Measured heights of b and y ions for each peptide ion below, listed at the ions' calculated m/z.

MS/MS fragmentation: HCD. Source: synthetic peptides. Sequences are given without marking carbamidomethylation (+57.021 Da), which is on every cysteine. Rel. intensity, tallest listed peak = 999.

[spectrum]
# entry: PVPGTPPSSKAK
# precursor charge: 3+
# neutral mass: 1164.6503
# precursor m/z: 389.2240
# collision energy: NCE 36
Masse 147.113 Int. 120 [y1]
Masse 197.128 Int. 441 [b2]
Masse 217.142 Int. 30 [y4++]
Masse 218.150 Int. 229 [y2]
Masse 294.181 Int. 36 [b3]
Masse 309.184 Int. 111 [y6++]
Masse 346.245 Int. 130 [y3]
Masse 351.203 Int. 82 [b4]
Masse 357.711 Int. 258 [y7++]
Masse 408.235 Int. 68 [y8++]
Masse 433.277 Int. 209 [y4]
Masse 452.250 Int. 180 [b5]
Masse 485.272 Int. 20 [y10++]
Masse 520.309 Int. 359 [y5]
Masse 617.362 Int. 999 [y6]
Masse 714.414 Int. 620 [y7]
Masse 815.462 Int. 26 [y8]
Masse 872.484 Int. 70 [y9]

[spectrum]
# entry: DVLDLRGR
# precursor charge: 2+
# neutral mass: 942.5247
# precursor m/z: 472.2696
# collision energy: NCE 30
Masse 175.119 Int. 68 [y1]
Masse 215.103 Int. 199 [b2]
Masse 232.140 Int. 50 [y2]
Masse 251.166 Int. 999 [y4++]
Masse 308.680 Int. 80 [y5++]
Masse 328.187 Int. 19 [b3]
Masse 356.703 Int. 52 [b6++]
Masse 365.222 Int. 130 [y6++]
Masse 388.242 Int. 8 [y3]
Masse 414.756 Int. 841 [y7++]
Masse 443.214 Int. 23 [b4]
Masse 501.326 Int. 53 [y4]
Masse 616.353 Int. 73 [y5]
Masse 712.399 Int. 287 [b6]
Masse 729.437 Int. 58 [y6]
Masse 769.420 Int. 13 [b7]

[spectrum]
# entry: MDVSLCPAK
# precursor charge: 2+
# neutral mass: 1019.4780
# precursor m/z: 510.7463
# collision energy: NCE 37
Masse 147.113 Int. 157 [y1]
Masse 218.150 Int. 134 [y2]
Masse 247.075 Int. 567 [b2]
Masse 315.203 Int. 999 [y3]
Masse 346.143 Int. 37 [b3]
Masse 433.175 Int. 11 [b4]
Masse 475.233 Int. 305 [y4]
Masse 546.259 Int. 3 [b5]
Masse 588.317 Int. 98 [y5]
Masse 675.349 Int. 338 [y6]
Masse 774.418 Int. 171 [y7]
Masse 889.445 Int. 159 [y8]

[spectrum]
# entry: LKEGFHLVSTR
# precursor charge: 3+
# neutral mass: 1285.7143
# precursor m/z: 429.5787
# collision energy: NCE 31
Masse 175.119 Int. 206 [y1]
Masse 242.186 Int. 103 [b2]
Masse 276.167 Int. 56 [y2]
Masse 356.709 Int. 490 [y6++]
Masse 363.199 Int. 499 [y3]
Masse 371.229 Int. 29 [b3]
Masse 413.235 Int. 33 [b7++]
Masse 428.250 Int. 34 [b4]
Masse 430.243 Int. 351 [y7++]
Masse 458.754 Int. 297 [y8++]
Masse 462.267 Int. 840 [y4]
Masse 523.275 Int. 982 [y9++]
Masse 575.351 Int. 721 [y5]
Masse 587.322 Int. 999 [y10++]
Masse 712.410 Int. 354 [y6]
Masse 916.500 Int. 114 [y8]
Masse 1045.542 Int. 52 [y9]

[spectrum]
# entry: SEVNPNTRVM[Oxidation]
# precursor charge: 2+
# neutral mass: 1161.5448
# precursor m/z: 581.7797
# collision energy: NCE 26
Masse 166.053 Int. 98 [y1]
Masse 217.082 Int. 431 [b2]
Masse 265.122 Int. 30 [y2]
Masse 316.150 Int. 194 [b3]
Masse 367.187 Int. 183 [y6++]
Masse 421.223 Int. 28 [y3]
Masse 424.208 Int. 137 [y7++]
Masse 430.193 Int. 181 [b4]
Masse 449.723 Int. 16 [b8++]
Masse 473.742 Int. 86 [y8++]
Masse 522.270 Int. 32 [y4]
Masse 527.246 Int. 8 [b5]
Masse 538.264 Int. 10 [y9++]
Masse 636.313 Int. 41 [y5]
Masse 733.366 Int. 999 [y6]
Masse 847.409 Int. 444 [y7]
Masse 898.438 Int. 20 [b8]
Masse 946.477 Int. 132 [y8]
Masse 997.506 Int. 71 [b9]

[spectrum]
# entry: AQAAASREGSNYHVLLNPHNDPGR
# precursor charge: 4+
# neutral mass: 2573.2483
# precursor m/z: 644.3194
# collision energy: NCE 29
Masse 136.074 Int. 39 [immonium Y]
Masse 175.119 Int. 42 [y1]
Masse 200.103 Int. 445 [b2]
Masse 271.140 Int. 152 [b3]
Masse 329.193 Int. 999 [y3]
Masse 342.177 Int. 29 [b4]
Masse 348.165 Int. 45 [y6++]
Masse 396.691 Int. 160 [y7++]
Masse 413.214 Int. 10 [b5]
Masse 444.220 Int. 32 [y4]
Masse 453.712 Int. 35 [y8++]
Masse 456.909 Int. 76 [y12+++]
Masse 510.254 Int. 30 [y9++]
Masse 511.264 Int. 28 [y13+++]
Masse 522.247 Int. 17 [b11++]
Masse 549.278 Int. 7 [y14+++]
Masse 558.263 Int. 168 [y5]
Masse 566.797 Int. 90 [y10++]
Masse 597.296 Int. 19 [y16+++]
Masse 603.779 Int. 24 [b12++]
Masse 616.331 Int. 105 [y11++]
Masse 627.318 Int. 51 [b18+++]
Masse 640.310 Int. 352 [y17+++]
Masse 672.308 Int. 133 [b13++]
Masse 673.005 Int. 20 [b19+++]
Masse 684.860 Int. 76 [y12++]
Masse 692.344 Int. 13 [y18+++]
Masse 695.322 Int. 43 [y6]
Masse 711.019 Int. 30 [b20+++]
Masse 721.354 Int. 68 [y19+++]
Masse 721.842 Int. 94 [b14++]
Masse 745.033 Int. 105 [y20+++]
Masse 749.361 Int. 309 [b21+++]
Masse 766.392 Int. 13 [y13++]
Masse 768.712 Int. 202 [y21+++]
Masse 778.384 Int. 56 [b15++]
Masse 781.712 Int. 7 [b22+++]
Masse 785.390 Int. 12 [b8]
Masse 792.375 Int. 868 [y7]
Masse 792.391 Int. 868 [y22+++]
Masse 800.719 Int. 9 [b23+++]
Masse 834.926 Int. 37 [b16++]
Masse 835.078 Int. 12 [y23+++]
Masse 891.948 Int. 128 [b17++]
Masse 895.440 Int. 11 [y16++]
Masse 906.418 Int. 79 [y8]
Masse 929.444 Int. 13 [b10]
Masse 940.474 Int. 12 [b18++]
Masse 1019.502 Int. 46 [y9]
Masse 1043.486 Int. 30 [b11]
Masse 1132.586 Int. 63 [y10]
Masse 1206.550 Int. 54 [b12]
Masse 1231.654 Int. 19 [y11]

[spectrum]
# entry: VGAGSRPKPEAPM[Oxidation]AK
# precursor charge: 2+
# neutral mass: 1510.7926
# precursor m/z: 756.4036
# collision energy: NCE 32
Masse 147.113 Int. 82 [y1]
Masse 157.097 Int. 63 [b2]
Masse 218.150 Int. 184 [y2]
Masse 228.134 Int. 37 [b3]
Masse 365.185 Int. 53 [y3]
Masse 462.238 Int. 657 [y4]
Masse 525.788 Int. 66 [b11++]
Masse 528.289 Int. 345 [b6]
Masse 533.275 Int. 280 [y5]
Masse 574.315 Int. 78 [b12++]
Masse 642.840 Int. 50 [y12++]
Masse 647.832 Int. 241 [b13++]
Masse 678.359 Int. 49 [y13++]
Masse 683.351 Int. 326 [b14++]
Masse 706.869 Int. 98 [y14++]
Masse 753.437 Int. 407 [b8]
Masse 759.371 Int. 198 [y7]
Masse 979.532 Int. 602 [b10]
Masse 984.518 Int. 98 [y9]
Masse 1050.569 Int. 999 [b11]
Masse 1147.622 Int. 30 [b12]

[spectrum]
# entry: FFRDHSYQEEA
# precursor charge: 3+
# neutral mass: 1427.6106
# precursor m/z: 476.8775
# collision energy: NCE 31
Masse 352.169 Int. 104 [b5++]
Masse 395.685 Int. 635 [b6++]
Masse 477.217 Int. 536 [b7++]
Masse 541.246 Int. 999 [b8++]
Masse 566.272 Int. 99 [b4]
Masse 605.767 Int. 330 [b9++]
Masse 703.331 Int. 277 [b5]
Masse 790.363 Int. 258 [b6]
Masse 953.426 Int. 385 [b7]

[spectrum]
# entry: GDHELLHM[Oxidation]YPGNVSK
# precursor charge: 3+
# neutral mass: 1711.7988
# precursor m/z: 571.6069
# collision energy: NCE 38
Masse 147.113 Int. 411 [y1]
Masse 173.056 Int. 36 [b2]
Masse 234.145 Int. 657 [y2]
Masse 301.169 Int. 72 [y6++]
Masse 310.115 Int. 370 [b3]
Masse 333.213 Int. 108 [y3]
Masse 401.696 Int. 793 [b7++]
Masse 439.157 Int. 500 [b4]
Masse 447.256 Int. 70 [y4]
Masse 475.213 Int. 393 [b8++]
Masse 504.278 Int. 145 [y5]
Masse 524.748 Int. 144 [y9++]
Masse 552.241 Int. 507 [b5]
Masse 556.745 Int. 141 [b9++]
Masse 601.330 Int. 999 [y6]
Masse 605.271 Int. 73 [b10++]
Masse 633.782 Int. 69 [b11++]
Masse 665.325 Int. 457 [b6]
Masse 690.804 Int. 99 [b12++]
Masse 702.353 Int. 20 [y12++]
Masse 764.394 Int. 256 [y7]
Masse 802.384 Int. 135 [b7]
Masse 911.429 Int. 54 [y8]
Masse 949.420 Int. 56 [b8]
Masse 1048.488 Int. 88 [y9]
Masse 1112.483 Int. 62 [b9]

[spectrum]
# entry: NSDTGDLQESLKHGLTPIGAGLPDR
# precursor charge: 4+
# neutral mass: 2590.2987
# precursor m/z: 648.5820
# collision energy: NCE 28
Masse 175.119 Int. 138 [y1]
Masse 194.103 Int. 88 [y3++]
Masse 202.082 Int. 354 [b2]
Masse 250.645 Int. 31 [y4++]
Masse 290.146 Int. 21 [y2]
Masse 314.674 Int. 23 [y6++]
Masse 317.109 Int. 94 [b3]
Masse 343.185 Int. 9 [y7++]
Masse 387.199 Int. 794 [y3]
Masse 418.157 Int. 71 [b4]
Masse 448.253 Int. 526 [y9++]
Masse 498.777 Int. 84 [y10++]
Masse 500.283 Int. 82 [y4]
Masse 557.304 Int. 531 [y5]
Masse 566.276 Int. 17 [b16+++]
Masse 590.205 Int. 46 [b6]
Masse 628.341 Int. 149 [y6]
Masse 652.359 Int. 29 [y13++]
Masse 655.329 Int. 26 [b19+++]
Masse 668.041 Int. 27 [y19+++]
Masse 685.363 Int. 999 [y7]
Masse 698.015 Int. 17 [b21+++]
Masse 703.289 Int. 32 [b7]
Masse 716.407 Int. 16 [y14++]
Masse 725.390 Int. 133 [y21+++]
Masse 759.073 Int. 155 [y22+++]
Masse 797.415 Int. 384 [y23+++]
Masse 798.447 Int. 228 [y8]
Masse 816.465 Int. 40 [y16++]
Masse 826.426 Int. 109 [y24+++]
Masse 848.910 Int. 129 [b16++]
Masse 880.986 Int. 52 [y17++]
Masse 895.500 Int. 240 [y9]
Masse 945.016 Int. 33 [y18++]
Masse 953.979 Int. 31 [b18++]
Masse 982.490 Int. 42 [b19++]
Masse 996.547 Int. 41 [y10]
Masse 1046.519 Int. 127 [b21++]

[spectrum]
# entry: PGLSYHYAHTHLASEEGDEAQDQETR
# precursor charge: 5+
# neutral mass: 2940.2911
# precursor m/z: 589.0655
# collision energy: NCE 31
Masse 155.081 Int. 146 [b2]
Masse 175.119 Int. 125 [y1]
Masse 267.138 Int. 14 [y4++]
Masse 268.166 Int. 43 [b3]
Masse 276.167 Int. 290 [y2]
Masse 324.651 Int. 26 [y5++]
Masse 328.164 Int. 38 [b6++]
Masse 355.198 Int. 24 [b4]
Masse 388.680 Int. 76 [y6++]
Masse 405.209 Int. 259 [y3]
Masse 409.695 Int. 29 [b7++]
Masse 422.200 Int. 27 [b11+++]
Masse 424.199 Int. 45 [y7++]
Masse 445.214 Int. 28 [b8++]
Masse 459.895 Int. 41 [b12+++]
Masse 483.574 Int. 88 [b13+++]
Masse 512.585 Int. 76 [b14+++]
Masse 513.743 Int. 39 [b9++]
Masse 518.261 Int. 36 [b5]
Masse 533.268 Int. 454 [y4]
Masse 555.599 Int. 193 [b15+++]
Masse 564.267 Int. 21 [b10++]
Masse 598.613 Int. 289 [b16+++]
Masse 617.620 Int. 239 [b17+++]
Masse 632.797 Int. 152 [b11++]
Masse 639.280 Int. 19 [y17+++]
Masse 648.295 Int. 999 [y5]
Masse 655.320 Int. 74 [b6]
Masse 655.962 Int. 730 [b18+++]
Masse 689.339 Int. 149 [b12++]
Masse 698.977 Int. 91 [b19+++]
Masse 724.857 Int. 267 [b13++]
Masse 768.373 Int. 81 [b14++]
Masse 776.353 Int. 512 [y6]
Masse 818.383 Int. 27 [b7]
Masse 832.894 Int. 168 [b15++]
Masse 847.390 Int. 129 [y7]
Masse 889.420 Int. 41 [b8]
Masse 897.416 Int. 132 [b16++]
Masse 925.926 Int. 155 [b17++]
Masse 976.433 Int. 26 [y8]
Masse 983.440 Int. 441 [b18++]
Masse 1026.479 Int. 23 [b9]
Masse 1047.961 Int. 101 [b19++]
Masse 1083.480 Int. 20 [b20++]
Masse 1127.527 Int. 17 [b10]
Masse 1148.481 Int. 20 [y10]
Masse 1264.586 Int. 12 [b11]
Masse 1377.670 Int. 14 [b12]

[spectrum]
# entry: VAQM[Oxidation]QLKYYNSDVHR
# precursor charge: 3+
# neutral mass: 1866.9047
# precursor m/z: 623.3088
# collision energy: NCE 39
Masse 156.593 Int. 24 [y2++]
Masse 171.113 Int. 252 [b2]
Masse 175.119 Int. 999 [y1]
Masse 206.127 Int. 36 [y3++]
Masse 299.171 Int. 144 [b3]
Masse 307.156 Int. 25 [y5++]
Masse 312.178 Int. 236 [y2]
Masse 408.226 Int. 113 [b7++]
Masse 411.246 Int. 700 [y3]
Masse 446.207 Int. 75 [b4]
Masse 526.273 Int. 197 [y4]
Masse 591.289 Int. 167 [y9++]
Masse 613.305 Int. 438 [y5]
Masse 687.349 Int. 42 [b6]
Masse 727.348 Int. 621 [y6]
Masse 785.378 Int. 270 [y12++]
Masse 815.444 Int. 30 [b7]
Masse 890.411 Int. 619 [y7]
Masse 978.508 Int. 41 [b8]
Masse 1053.475 Int. 651 [y8]
Masse 1181.570 Int. 282 [y9]
Masse 1294.654 Int. 121 [y10]
Masse 1422.712 Int. 27 [y11]

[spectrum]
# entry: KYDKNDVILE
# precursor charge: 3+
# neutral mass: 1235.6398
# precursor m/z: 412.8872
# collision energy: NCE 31
Masse 148.060 Int. 999 [y1]
Masse 261.145 Int. 130 [y2]
Masse 292.166 Int. 46 [b2]
Masse 382.682 Int. 184 [b6++]
Masse 407.193 Int. 135 [b3]
Masse 432.217 Int. 193 [b7++]
Masse 488.759 Int. 50 [b8++]
Masse 535.287 Int. 72 [b4]
Masse 649.330 Int. 49 [b5]
Masse 764.357 Int. 210 [b6]
Masse 863.426 Int. 264 [b7]
Masse 976.510 Int. 157 [b8]

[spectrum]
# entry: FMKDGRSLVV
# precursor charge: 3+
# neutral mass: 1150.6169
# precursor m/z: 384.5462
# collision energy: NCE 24
Masse 118.086 Int. 662 [y1]
Masse 217.155 Int. 36 [y2]
Masse 279.116 Int. 180 [b2]
Masse 368.184 Int. 14 [b6++]
Masse 411.700 Int. 70 [b7++]
Masse 437.261 Int. 25 [y8++]
Masse 468.242 Int. 999 [b8++]
Masse 502.781 Int. 25 [y9++]
Masse 517.776 Int. 912 [b9++]
Masse 522.238 Int. 37 [b4]
Masse 935.477 Int. 171 [b8]